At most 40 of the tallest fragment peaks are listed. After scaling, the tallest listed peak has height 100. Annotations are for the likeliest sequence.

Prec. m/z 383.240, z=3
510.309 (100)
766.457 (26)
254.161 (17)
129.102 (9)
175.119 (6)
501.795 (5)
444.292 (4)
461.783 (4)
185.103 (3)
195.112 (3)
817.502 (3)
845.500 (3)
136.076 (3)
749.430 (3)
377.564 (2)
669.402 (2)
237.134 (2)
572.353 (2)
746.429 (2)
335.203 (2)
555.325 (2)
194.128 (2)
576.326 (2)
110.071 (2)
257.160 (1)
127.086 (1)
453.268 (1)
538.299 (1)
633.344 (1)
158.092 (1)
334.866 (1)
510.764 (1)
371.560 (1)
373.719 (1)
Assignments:
mz,ion
158.092,y1-NH3
175.119,y1
195.112,int. PP
254.161,int. PR
257.160,y2-NH3
335.203,y6++
377.564,parent-NH3+++
444.292,y4
453.268,y8-NH3++
461.783,y8++
501.795,y9-NH3++
510.309,y9++
555.325,y5-NH3
572.353,y5
576.326,int. PRPPQ
633.344,int. PRPPQG
669.402,y6
749.430,y7-NH3
766.457,y7
Call: KPRPPQGLVR (0.99)
Calculated monoisotopic mass: 1146.6986 Da; Cleavages seen: 7 of 9; Protein match: Mannosyl-oligosaccharide glucosidase (MOGS, Q13724); Residues the ladder does not order: G7-V9

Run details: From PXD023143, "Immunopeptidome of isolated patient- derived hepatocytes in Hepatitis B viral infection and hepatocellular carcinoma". Source species: Homo sapiens. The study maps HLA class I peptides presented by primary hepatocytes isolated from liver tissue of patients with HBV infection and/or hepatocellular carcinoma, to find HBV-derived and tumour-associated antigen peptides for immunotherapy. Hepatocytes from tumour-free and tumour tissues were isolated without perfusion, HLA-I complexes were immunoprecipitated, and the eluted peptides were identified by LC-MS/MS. These are peptides measured without any protease digest. How were the spectra acquired? On Orbitrap Fusion Lumos, using HCD.